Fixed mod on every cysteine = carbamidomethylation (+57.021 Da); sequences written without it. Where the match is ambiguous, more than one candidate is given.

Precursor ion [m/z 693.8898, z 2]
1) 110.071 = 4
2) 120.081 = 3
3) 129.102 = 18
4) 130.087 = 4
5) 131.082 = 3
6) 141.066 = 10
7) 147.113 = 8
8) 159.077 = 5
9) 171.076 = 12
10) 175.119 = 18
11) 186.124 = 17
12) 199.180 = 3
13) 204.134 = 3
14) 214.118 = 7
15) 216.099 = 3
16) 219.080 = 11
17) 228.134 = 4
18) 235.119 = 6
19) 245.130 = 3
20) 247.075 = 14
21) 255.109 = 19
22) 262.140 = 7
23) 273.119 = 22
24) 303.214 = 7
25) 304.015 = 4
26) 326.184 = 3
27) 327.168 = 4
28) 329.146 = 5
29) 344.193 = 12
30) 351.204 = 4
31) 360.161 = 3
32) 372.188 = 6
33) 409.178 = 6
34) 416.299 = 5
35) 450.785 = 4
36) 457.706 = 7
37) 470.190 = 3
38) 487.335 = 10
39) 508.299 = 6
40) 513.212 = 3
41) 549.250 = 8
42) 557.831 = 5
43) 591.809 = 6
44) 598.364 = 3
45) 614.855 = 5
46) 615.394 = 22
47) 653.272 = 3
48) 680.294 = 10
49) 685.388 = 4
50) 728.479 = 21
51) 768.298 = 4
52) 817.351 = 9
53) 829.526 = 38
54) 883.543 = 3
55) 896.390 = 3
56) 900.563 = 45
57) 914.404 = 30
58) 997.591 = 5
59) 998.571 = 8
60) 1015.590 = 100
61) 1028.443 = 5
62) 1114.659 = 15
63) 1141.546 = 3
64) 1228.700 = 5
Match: GTNVDATIQAIKR
Chance of being right: 99%
PTMs: none
Elemental formula: C58H103N19O20
Calculated mass: 1385.7627 Da
Bond coverage: 11 of 12
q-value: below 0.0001
Protein match: UDP-N-acetylmuramoylalanine--D-glutamate ligase (murD, A0AAI8MGZ9)
Taxon: Helicobacter cinaedi
Neutral mass: 1385.765 Da
Fragment annotation:
mz,ion
1015.590,y9
900.563,y8
829.526,y7
615.394,y5
273.119,b3
728.479,y6
255.109,b3-H2O
175.119,y1
186.124,internal NV-CO
1114.659,y10
344.193,a4
141.066,b2-H2O
487.335,y4
998.571,y9-NH3
303.214,y2
214.118,internal NV
508.299,y9(2+)
372.188,b4
1228.700,y11
159.077,b2
416.299,y3
557.831,y10(2+)
614.855,y11(2+)
329.146,internal NVD
450.785,y8(2+)
470.190,b5-NH3
131.082,a2
598.364,y5-NH3
216.099,internal TN
883.543,y8-NH3

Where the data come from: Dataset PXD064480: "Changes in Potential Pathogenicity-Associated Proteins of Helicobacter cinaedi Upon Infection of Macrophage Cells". Organism of origin: Helicobacter cinaedi CCUG 18818 = ATCC BAA-847. Experimental condition: strain: ATCC BAA-847. Digestion protease: trypsin. The peptides were measured on Q Exactive HF.